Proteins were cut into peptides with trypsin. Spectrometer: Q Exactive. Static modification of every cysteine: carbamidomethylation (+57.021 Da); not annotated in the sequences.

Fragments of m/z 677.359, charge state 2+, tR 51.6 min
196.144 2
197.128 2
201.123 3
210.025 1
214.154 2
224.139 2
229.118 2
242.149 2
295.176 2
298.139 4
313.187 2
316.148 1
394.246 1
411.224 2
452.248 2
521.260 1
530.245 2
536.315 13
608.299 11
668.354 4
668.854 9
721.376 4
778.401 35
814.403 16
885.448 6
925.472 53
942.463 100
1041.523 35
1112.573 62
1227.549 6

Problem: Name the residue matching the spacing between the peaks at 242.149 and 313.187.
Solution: With a residue mass of 71.037, alanine (A) matches the gap of 71.038.

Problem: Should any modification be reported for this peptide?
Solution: The answer is no.

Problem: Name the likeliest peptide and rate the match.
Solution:
#1 QLAVGAYDTLFR, 99%

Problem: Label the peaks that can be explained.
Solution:
y(4) 536.315
y(6) 814.403
y(7) 885.448
y(8) 942.463
y(9) 1041.523
y(10) 1112.573
b(2) 242.149
b(3) 313.187
b(2)-H2O 224.139
b(3)-H2O 295.176
b(4)-H2O 394.246
b(5)-NH3 452.248
a(2) 214.154
parent-H2O²⁺ 668.354
parent-NH3²⁺ 668.854

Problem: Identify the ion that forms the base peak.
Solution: The signal at m/z 942.463 corresponds to y(8), namely the last 8 residues (GAYDTLFR), charge 1+.